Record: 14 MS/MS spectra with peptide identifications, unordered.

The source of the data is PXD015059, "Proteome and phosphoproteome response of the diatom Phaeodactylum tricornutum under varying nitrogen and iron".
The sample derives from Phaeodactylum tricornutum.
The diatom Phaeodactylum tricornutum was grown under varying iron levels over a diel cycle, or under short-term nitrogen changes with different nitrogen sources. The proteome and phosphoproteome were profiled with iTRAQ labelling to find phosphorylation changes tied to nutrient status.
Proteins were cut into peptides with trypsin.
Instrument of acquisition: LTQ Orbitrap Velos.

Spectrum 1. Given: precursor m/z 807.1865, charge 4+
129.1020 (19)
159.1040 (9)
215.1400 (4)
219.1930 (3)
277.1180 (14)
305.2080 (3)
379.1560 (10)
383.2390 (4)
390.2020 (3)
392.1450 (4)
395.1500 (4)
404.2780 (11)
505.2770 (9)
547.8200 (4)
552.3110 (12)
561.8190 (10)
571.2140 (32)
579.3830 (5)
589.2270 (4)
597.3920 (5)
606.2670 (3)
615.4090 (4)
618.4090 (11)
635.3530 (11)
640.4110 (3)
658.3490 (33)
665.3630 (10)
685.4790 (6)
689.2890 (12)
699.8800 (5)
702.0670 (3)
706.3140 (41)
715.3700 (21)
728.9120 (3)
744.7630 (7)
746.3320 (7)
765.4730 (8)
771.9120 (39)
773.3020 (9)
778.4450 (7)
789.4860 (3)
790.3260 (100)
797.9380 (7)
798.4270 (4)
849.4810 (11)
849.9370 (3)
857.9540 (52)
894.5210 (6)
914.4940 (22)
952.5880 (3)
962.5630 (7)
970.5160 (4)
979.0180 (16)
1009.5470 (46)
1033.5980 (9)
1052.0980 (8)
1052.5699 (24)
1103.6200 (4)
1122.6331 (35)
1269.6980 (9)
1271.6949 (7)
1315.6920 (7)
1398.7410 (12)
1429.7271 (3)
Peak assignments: {"1103.6200": "y6", "552.3110": "y6^2", "1315.6920": "y8 +PD", "658.3490": "y8^2", "1429.7271": "y9 +N", "715.3700": "y9^2", "771.9120": "y10^2 +L", "857.9540": "y12^2 +TA", "914.4940": "y13^2 +I", "979.0180": "y14^2 +E", "404.2780": "b1 +[iTRAQ8plex]-V", "618.4090": "b3 +TL", "765.4730": "b4 +F", "894.5210": "b5 +E", "1009.5470": "b6 +D", "1122.6331": "b7 +I", "1269.6980": "b8 +F", "1398.7410": "b9 +E", "798.4270": "y11-18^2", "215.1400": "int. TL", "277.1180": "int. FE", "390.2020": "int. LFE", "392.1450": "int. FED"}
Peptide: [iTRAQ8plex]-VTLFEDIFEITALNPDGYK[iTRAQ8plex]FER, probability 99%

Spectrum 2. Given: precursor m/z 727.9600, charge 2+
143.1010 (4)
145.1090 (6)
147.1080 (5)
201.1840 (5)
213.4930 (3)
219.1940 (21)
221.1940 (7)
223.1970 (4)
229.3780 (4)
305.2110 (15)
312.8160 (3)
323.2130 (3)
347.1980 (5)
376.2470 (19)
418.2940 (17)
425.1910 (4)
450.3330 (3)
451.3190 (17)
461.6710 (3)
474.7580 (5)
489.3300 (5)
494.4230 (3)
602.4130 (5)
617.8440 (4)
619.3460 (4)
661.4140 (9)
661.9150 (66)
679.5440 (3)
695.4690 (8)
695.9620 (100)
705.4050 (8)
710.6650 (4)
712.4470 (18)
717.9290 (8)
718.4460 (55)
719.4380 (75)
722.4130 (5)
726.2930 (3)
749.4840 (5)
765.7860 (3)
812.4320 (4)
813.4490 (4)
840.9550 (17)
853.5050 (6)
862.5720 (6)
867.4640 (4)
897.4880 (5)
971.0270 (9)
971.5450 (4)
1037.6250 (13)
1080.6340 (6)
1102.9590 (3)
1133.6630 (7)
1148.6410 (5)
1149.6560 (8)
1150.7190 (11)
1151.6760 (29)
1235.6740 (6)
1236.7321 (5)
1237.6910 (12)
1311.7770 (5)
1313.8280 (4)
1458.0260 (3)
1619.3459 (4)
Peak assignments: {"451.3190": "y1 +K[iTRAQ8plex]", "853.5050": "y5", "1037.6250": "y7 +AI", "418.2940": "b1 +[iTRAQ8plex]-L", "489.3300": "b2 +A", "602.4130": "b3 +I", "695.9620": "parent-64^2", "305.2110": "tag ion"}
Peptide: [iTRAQ8plex]-LAIAM[Oxidation]IAK[iTRAQ8plex], probability 90%

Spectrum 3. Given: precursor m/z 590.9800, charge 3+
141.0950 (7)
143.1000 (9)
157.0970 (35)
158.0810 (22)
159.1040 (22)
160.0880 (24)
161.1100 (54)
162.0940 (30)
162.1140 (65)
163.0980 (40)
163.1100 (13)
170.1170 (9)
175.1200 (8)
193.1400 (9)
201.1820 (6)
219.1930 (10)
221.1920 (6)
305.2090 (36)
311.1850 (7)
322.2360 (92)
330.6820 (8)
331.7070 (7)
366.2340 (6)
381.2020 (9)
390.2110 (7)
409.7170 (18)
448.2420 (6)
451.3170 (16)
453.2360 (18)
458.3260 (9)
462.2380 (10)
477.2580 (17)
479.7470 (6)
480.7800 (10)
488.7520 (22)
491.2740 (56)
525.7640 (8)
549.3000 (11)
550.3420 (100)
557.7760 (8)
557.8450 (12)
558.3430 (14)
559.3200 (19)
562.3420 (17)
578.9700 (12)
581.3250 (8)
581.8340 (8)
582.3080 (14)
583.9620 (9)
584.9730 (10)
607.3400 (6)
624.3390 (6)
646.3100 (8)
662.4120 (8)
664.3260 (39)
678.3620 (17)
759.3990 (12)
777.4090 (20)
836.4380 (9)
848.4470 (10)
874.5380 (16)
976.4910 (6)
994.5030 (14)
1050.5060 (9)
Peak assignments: {"175.1200": "y1 +R", "549.3000": "y5", "664.3260": "y6 +D", "777.4090": "y7 +I", "848.4470": "y8 +A", "607.3400": "b4", "678.3620": "b5 +A", "836.4380": "b7 +TG", "994.5030": "b9 +SA", "646.3100": "y6-18", "759.3990": "y7-18", "976.4910": "b9-18", "584.9730": "parent-18^3"}
Peptide: [iTRAQ8plex]-GSGTATGSAIDTATTR, probability 90%

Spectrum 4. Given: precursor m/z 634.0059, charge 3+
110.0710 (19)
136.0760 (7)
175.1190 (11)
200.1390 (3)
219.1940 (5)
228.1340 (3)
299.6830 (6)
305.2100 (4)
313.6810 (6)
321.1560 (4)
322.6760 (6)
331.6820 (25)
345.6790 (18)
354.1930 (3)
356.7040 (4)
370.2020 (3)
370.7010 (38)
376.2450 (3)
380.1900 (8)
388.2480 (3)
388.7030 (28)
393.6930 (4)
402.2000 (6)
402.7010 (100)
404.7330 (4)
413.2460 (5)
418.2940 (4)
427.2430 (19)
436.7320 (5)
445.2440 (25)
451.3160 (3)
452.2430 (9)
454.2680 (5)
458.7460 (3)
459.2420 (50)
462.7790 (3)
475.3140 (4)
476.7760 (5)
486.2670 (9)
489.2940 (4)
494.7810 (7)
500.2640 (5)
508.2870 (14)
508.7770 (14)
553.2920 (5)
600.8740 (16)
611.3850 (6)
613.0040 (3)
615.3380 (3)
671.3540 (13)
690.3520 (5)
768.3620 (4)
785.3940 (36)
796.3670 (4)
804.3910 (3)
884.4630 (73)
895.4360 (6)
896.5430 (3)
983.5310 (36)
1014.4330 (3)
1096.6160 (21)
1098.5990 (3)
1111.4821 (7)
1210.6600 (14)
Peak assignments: {"175.1190": "y1 +R", "508.2870": "y4 +GLY", "671.3540": "y5 +Y", "785.3940": "y6 +N", "884.4630": "y7 +V", "983.5310": "y8 +V", "1096.6160": "y9 +L", "1210.6600": "y10 +N", "452.2430": "b1 +[iTRAQ8plex]-M[Oxidation]", "553.2920": "b2 +T", "690.3520": "b3 +H", "345.6790": "b3^2", "804.3910": "b4 +N", "402.7010": "b4^2", "459.2420": "b5^2 +L", "508.7770": "b6^2 +V", "615.3380": "b8^2 +VN", "321.1560": "y2-17", "768.3620": "y6-17", "489.2940": "b2-64", "393.6930": "b4-18^2", "500.2640": "b6-17^2", "1098.5990": "b7-17", "200.1390": "int. NL-28", "228.1340": "int. NL", "110.0710": "imm H", "136.0760": "imm Y", "305.2100": "tag ion"}
Peptide: [iTRAQ8plex]-M[Oxidation]THNLVVNYGLYR, probability 99%

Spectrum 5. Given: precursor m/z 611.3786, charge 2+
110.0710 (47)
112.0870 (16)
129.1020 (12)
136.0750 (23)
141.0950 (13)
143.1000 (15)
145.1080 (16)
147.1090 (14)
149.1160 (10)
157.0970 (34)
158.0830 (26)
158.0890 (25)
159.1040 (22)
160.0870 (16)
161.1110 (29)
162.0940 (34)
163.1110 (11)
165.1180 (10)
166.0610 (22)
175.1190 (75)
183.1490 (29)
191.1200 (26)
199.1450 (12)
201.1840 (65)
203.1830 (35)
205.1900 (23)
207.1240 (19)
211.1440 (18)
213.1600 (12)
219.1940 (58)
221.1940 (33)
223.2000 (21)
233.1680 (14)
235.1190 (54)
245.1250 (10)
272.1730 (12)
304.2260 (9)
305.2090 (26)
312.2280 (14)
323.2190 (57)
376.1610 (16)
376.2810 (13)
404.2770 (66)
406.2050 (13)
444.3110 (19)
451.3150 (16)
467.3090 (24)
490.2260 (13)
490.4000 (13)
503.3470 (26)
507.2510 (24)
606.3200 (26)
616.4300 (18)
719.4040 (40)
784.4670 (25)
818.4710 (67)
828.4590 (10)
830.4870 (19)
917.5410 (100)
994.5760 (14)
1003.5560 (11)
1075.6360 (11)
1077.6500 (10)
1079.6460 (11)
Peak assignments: {"175.1190": "y1 +R", "406.2050": "y4 +GSS", "507.2510": "y5 +T", "606.3200": "y6 +V", "719.4040": "y7 +L", "818.4710": "y8 +V", "404.2770": "b1 +[iTRAQ8plex]-V", "503.3470": "b2 +V", "616.4300": "b3 +L", "245.1250": "y2-17", "490.2260": "y5-17", "376.2810": "a1", "312.2280": "int. VLV", "112.0870": "imm R-17"}
Peptide: [iTRAQ8plex]-VVLVTGSSR, probability 99%

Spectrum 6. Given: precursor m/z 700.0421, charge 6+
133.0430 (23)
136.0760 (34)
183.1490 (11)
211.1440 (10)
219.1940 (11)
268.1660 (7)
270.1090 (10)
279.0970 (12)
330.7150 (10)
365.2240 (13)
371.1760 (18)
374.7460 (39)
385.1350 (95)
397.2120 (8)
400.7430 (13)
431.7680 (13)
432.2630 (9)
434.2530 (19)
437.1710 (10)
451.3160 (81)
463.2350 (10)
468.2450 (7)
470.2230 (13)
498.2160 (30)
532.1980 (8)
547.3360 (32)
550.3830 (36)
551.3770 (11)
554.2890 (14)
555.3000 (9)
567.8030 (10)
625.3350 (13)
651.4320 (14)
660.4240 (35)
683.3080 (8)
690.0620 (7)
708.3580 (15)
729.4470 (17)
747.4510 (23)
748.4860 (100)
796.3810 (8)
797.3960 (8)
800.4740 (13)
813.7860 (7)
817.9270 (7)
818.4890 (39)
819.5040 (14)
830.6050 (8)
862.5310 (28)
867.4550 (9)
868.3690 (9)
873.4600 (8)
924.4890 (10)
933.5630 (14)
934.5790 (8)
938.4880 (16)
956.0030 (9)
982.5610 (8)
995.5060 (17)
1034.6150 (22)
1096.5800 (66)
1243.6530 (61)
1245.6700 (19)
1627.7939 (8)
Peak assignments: {"451.3160": "y1 +K[iTRAQ8plex]", "550.3830": "y2 +V", "651.4320": "y3 +T", "748.4860": "y4 +P", "374.7460": "y4^2", "862.5310": "y5 +N", "431.7680": "y5^2", "933.5630": "y6 +A", "1034.6150": "y7 +T", "434.2530": "b1 +[iTRAQ8plex]-E", "547.3360": "b2 +L", "660.4240": "b3 +L", "747.4510": "b4 +S", "818.4890": "b5 +A", "1096.5800": "b7 +YD", "1243.6530": "b8 +F", "1627.7939": "b12", "729.4470": "b4-18", "800.4740": "b5-18", "183.1490": "int. IP-28", "211.1440": "int. IP", "270.1090": "int. PGD", "279.0970": "int. YD", "371.1760": "int. PIC[Carbamidomethyl]", "385.1350": "int. PGDD", "498.2160": "int. PGDDI", "554.2890": "int. PGSALQ", "133.0430": "imm C(cam)", "136.0760": "imm Y"}
Peptide: [iTRAQ8plex]-ELLSAYDFPGDDIPIC[Carbamidomethyl]PGSALQAIEAITANPTVK[iTRAQ8plex], probability 90%

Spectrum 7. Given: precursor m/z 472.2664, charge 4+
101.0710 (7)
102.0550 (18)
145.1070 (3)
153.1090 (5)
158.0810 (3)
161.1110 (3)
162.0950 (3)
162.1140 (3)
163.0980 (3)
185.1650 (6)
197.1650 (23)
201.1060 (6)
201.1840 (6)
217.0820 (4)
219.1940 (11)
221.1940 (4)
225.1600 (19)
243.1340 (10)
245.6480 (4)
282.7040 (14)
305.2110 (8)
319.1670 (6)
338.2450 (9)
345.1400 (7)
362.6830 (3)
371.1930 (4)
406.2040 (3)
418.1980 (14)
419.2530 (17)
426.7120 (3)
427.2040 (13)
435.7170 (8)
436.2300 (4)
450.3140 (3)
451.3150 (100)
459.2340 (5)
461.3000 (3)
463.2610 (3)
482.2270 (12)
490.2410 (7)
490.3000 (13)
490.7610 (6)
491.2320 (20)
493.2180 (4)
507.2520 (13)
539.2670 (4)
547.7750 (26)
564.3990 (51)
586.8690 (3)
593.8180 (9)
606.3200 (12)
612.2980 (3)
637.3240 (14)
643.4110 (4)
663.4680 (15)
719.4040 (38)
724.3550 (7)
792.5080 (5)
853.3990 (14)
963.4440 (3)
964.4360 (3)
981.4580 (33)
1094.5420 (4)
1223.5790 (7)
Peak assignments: {"451.3150": "y1 +K[iTRAQ8plex]", "564.3990": "y2 +I", "282.7040": "y2^2", "663.4680": "y3 +V", "792.5080": "y4 +E", "419.2530": "b1 +[iTRAQ8plex]-N", "637.3240": "b3 +AM[Oxidation]", "724.3550": "b4 +S", "853.3990": "b5 +E", "981.4580": "b6 +Q", "1094.5420": "b7 +L", "1223.5790": "b8 +E", "963.4440": "b6-18", "964.4360": "b6-17", "217.0820": "int. SE", "243.1340": "int. LE", "345.1400": "int. SEQ", "371.1930": "int. EQL", "101.0710": "imm Q", "102.0550": "imm E", "305.2110": "tag ion"}
Peptide: [iTRAQ8plex]-NAM[Oxidation]SEQLEVIK[iTRAQ8plex], probability 99%

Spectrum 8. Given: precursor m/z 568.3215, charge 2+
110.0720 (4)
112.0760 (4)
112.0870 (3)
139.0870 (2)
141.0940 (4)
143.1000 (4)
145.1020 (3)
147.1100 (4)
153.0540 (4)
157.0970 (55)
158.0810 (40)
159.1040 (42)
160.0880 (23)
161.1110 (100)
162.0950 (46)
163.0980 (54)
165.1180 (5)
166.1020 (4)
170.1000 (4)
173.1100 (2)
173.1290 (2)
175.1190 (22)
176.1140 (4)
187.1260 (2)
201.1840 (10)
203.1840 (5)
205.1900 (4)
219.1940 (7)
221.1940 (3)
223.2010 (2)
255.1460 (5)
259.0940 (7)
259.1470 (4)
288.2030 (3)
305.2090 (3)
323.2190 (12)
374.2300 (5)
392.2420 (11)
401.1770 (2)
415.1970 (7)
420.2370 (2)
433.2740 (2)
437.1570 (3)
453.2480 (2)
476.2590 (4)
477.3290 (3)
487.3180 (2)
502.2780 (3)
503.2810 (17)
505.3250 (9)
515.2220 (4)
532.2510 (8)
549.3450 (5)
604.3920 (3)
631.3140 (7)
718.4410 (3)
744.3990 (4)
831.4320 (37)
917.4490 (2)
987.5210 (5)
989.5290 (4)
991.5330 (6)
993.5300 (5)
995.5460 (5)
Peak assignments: {"175.1190": "y1 +R", "532.2510": "y4 +NNE", "631.3140": "y5 +V", "744.3990": "y6 +I", "392.2420": "b1 +[iTRAQ8plex]-S", "505.3250": "b2 +I", "604.3920": "b3 +V", "718.4410": "b4 +N", "401.1770": "y3-17", "515.2220": "y4-17", "487.3180": "b2-18", "477.3290": "a2", "112.0870": "imm R-17"}
Peptide: [iTRAQ8plex]-SIVNNER, probability 90%

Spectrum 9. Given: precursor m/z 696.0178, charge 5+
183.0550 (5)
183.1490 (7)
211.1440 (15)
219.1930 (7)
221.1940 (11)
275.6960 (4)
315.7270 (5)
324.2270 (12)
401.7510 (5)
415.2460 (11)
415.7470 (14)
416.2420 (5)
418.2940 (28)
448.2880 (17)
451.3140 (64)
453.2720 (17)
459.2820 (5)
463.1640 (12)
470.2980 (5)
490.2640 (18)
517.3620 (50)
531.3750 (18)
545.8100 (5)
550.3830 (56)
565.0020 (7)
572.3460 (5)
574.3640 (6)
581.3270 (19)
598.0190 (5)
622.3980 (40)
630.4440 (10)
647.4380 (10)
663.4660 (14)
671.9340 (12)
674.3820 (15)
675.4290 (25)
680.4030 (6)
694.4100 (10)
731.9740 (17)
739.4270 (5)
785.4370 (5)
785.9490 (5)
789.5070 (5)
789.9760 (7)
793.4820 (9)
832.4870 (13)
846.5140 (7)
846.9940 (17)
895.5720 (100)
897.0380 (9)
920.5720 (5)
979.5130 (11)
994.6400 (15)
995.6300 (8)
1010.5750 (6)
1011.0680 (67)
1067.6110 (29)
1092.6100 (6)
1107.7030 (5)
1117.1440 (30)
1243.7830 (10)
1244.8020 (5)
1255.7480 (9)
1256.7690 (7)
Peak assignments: {"451.3140": "y1 +K[iTRAQ8plex]", "550.3830": "y2 +V", "275.6960": "y2^2", "663.4660": "y3 +L", "920.5720": "y5 +EQ", "1243.7830": "y8 +PLL", "622.3980": "y8^2", "671.9340": "y9^2 +V", "418.2940": "b1 +[iTRAQ8plex]-I", "531.3750": "b2 +L", "630.4440": "b3 +V", "846.5140": "b5 +TD", "675.4290": "b7^2 +AK[iTRAQ8plex]", "731.9740": "b8^2 +I", "846.9940": "b10^2 +DD", "1011.0680": "b13^2 +VND", "1067.6110": "b14^2 +I", "1117.1440": "b15^2 +V", "183.1490": "int. PL-28", "211.1440": "int. PL", "324.2270": "int. PLL", "581.3270": "int. PLLEQ", "694.4100": "int. PLLEQL"}
Peptide: [iTRAQ8plex]-ILVTDAK[iTRAQ8plex]IDDVNDIVPLLEQLVK[iTRAQ8plex], probability 99%

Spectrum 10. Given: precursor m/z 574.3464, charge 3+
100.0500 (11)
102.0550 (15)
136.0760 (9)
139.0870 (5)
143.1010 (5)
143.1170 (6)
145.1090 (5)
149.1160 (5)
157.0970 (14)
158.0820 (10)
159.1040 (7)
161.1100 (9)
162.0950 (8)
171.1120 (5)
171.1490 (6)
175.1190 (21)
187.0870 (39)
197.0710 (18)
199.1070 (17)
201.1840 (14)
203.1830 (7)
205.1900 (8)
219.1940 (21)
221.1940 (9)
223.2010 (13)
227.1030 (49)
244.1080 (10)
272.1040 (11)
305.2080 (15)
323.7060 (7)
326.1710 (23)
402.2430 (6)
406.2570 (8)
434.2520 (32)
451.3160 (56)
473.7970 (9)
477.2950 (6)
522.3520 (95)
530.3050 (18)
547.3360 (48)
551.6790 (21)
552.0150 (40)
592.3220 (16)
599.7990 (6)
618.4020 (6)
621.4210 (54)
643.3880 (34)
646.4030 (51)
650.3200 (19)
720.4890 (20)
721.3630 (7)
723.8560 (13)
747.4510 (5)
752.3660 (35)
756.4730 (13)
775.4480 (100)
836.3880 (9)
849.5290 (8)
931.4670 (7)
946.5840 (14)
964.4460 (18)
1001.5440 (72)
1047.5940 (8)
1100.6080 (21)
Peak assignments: {"451.3160": "y1 +K[iTRAQ8plex]", "522.3520": "y2 +A", "621.4210": "y3 +V", "720.4890": "y4 +V", "849.5290": "y5 +E", "946.5840": "y6 +P", "473.7970": "y6^2", "434.2520": "b1 +[iTRAQ8plex]-E", "547.3360": "b2 +I", "646.4030": "b3 +V", "775.4480": "b4 +E", "1001.5440": "b6 +PE", "1100.6080": "b7 +V", "406.2570": "a1", "747.4510": "a4", "143.1170": "int. VA-28", "171.1120": "int. VA", "199.1070": "int. EP-28", "227.1030": "int. EP", "326.1710": "int. VEP", "102.0550": "imm E"}
Peptide: [iTRAQ8plex]-EIVEPEVVAK[iTRAQ8plex], probability 99%

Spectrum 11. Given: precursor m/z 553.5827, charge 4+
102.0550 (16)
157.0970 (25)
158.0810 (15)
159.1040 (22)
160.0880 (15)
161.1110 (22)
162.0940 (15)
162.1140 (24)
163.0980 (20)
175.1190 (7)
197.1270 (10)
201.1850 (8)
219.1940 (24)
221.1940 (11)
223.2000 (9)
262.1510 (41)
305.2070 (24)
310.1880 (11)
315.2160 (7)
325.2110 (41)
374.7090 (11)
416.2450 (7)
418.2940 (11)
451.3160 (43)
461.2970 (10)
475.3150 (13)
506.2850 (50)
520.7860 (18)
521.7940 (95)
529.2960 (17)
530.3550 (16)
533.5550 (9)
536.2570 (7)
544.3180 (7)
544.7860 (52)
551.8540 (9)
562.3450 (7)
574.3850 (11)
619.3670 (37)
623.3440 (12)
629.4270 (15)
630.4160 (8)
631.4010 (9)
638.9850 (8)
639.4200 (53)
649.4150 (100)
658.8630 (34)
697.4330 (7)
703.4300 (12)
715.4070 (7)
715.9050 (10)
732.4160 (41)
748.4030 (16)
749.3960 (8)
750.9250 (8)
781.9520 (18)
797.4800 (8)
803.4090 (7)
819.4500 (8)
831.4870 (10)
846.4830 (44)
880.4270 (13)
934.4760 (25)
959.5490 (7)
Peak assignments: {"451.3160": "y1 +K[iTRAQ8plex]", "649.4150": "y3 +PT", "325.2110": "y3^2", "639.4200": "y6^2 +PK[iTRAQ8plex]V", "506.2850": "b2 +[iTRAQ8plex]-SN", "619.3670": "b3 +L", "748.4030": "b4 +E", "819.4500": "b5 +A", "934.4760": "b6 +D", "732.4160": "b8^2 +PK[iTRAQ8plex]", "781.9520": "b9^2 +V", "631.4010": "y3-18", "630.4160": "y6-18^2", "629.4270": "int. PK[iTRAQ8plex]V", "102.0550": "imm E"}
Peptide: [iTRAQ8plex]-SNLEADPK[iTRAQ8plex]VPTK[iTRAQ8plex], probability 99%

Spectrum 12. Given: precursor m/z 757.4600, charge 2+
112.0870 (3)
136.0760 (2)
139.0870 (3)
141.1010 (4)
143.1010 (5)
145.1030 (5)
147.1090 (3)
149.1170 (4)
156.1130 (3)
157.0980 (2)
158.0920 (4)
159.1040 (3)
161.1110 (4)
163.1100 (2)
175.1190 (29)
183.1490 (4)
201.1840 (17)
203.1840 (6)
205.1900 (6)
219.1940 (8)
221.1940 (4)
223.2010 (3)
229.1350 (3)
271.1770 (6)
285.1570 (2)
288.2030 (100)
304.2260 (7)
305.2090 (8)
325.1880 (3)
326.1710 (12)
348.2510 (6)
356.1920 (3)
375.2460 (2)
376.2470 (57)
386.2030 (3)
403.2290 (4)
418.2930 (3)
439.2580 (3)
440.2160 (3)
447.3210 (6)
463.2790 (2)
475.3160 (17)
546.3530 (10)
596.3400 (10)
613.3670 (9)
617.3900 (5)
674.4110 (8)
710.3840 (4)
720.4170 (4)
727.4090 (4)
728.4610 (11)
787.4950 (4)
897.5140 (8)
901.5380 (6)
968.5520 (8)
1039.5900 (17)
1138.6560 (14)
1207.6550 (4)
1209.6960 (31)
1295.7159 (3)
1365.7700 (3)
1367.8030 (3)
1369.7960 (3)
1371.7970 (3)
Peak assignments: {"175.1190": "y1 +R", "288.2030": "y2 +L", "403.2290": "y3 +D", "613.3670": "y5 +PL", "727.4090": "y6 +N", "897.5140": "y8 +GL", "968.5520": "y9 +A", "1039.5900": "y10 +A", "1138.6560": "y11 +V", "376.2470": "b1 +[iTRAQ8plex]-A", "475.3160": "b2 +V", "546.3530": "b3 +A", "617.3900": "b4 +A", "674.4110": "b5 +G", "787.4950": "b6 +L", "901.5380": "b7 +N", "158.0920": "y1-17", "271.1770": "y2-17", "386.2030": "y3-17", "596.3400": "y5-17", "710.3840": "y6-17", "348.2510": "a1", "447.3210": "a2", "285.1570": "int. GLN", "325.1880": "int. LNP", "326.1710": "int. PLD", "356.1920": "int. AGLN", "440.2160": "int. NPLD", "112.0870": "imm R-17"}
Peptide: [iTRAQ8plex]-AVAAGLNPLDLR, probability 90%

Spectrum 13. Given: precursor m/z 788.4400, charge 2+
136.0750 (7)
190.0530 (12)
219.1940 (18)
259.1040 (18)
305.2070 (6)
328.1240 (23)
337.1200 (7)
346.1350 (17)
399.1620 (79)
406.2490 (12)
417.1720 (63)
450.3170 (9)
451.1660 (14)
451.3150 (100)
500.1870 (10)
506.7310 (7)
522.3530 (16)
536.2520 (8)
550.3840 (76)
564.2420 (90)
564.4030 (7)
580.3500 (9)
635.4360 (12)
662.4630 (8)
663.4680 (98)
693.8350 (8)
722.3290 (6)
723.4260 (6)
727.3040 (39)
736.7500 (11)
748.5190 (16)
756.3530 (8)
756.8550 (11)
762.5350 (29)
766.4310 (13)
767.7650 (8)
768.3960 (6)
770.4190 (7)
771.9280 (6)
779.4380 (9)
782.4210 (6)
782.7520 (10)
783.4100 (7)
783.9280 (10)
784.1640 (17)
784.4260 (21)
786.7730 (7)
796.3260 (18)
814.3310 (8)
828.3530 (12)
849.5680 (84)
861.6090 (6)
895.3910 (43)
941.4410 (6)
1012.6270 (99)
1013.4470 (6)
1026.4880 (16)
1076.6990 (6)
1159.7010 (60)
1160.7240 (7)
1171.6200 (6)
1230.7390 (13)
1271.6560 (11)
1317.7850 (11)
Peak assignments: {"451.3150": "y1 +K[iTRAQ8plex]", "522.3530": "y2 +A", "635.4360": "y3 +L", "748.5190": "y4 +I", "861.6090": "y5 +I", "1076.6990": "y7 +SQ", "190.0530": "b1 +[Acetyl]-M[Oxidation]", "337.1200": "b2 +F", "500.1870": "b3 +Y", "828.3530": "b6 +SQI", "941.4410": "b7 +I", "779.4380": "parent-18^2", "136.0750": "imm Y"}
Peptide: [Acetyl]-M[Oxidation]FYSQIILAK[iTRAQ8plex], probability 99%

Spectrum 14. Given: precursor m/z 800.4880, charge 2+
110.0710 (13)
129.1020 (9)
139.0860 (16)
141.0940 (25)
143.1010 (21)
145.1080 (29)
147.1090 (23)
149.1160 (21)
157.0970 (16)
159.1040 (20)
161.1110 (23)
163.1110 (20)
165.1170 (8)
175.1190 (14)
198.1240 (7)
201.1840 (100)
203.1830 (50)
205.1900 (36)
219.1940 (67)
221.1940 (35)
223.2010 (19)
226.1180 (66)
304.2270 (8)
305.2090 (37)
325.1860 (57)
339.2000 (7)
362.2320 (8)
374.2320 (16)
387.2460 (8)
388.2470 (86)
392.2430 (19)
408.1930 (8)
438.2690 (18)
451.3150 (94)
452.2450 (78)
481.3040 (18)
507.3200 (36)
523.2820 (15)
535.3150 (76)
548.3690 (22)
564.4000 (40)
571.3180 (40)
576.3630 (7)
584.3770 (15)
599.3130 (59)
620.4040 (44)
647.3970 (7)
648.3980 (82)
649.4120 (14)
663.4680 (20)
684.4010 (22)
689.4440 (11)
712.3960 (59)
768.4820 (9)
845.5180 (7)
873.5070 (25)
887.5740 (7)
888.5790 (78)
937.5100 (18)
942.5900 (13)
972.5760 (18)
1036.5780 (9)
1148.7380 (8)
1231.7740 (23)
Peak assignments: {"451.3150": "y1 +K[iTRAQ8plex]", "564.4000": "y2 +I", "663.4680": "y3 +V", "888.5790": "y5 +PQ", "1148.7380": "y7 +FL", "452.2450": "b1 +[iTRAQ8plex]-M[Oxidation]", "599.3130": "b2 +F", "712.3960": "b3 +L", "937.5100": "b5 +PQ", "1036.5780": "b6 +V", "535.3150": "b2-64", "648.3980": "b3-64", "873.5070": "b5-64", "972.5760": "b6-64", "571.3180": "a2", "684.4010": "a3", "325.1860": "int. PQV", "339.2000": "int. LPQ", "438.2690": "int. LPQV", "305.2090": "tag ion"}
Peptide: [iTRAQ8plex]-M[Oxidation]FLPQVIK[iTRAQ8plex], probability 99%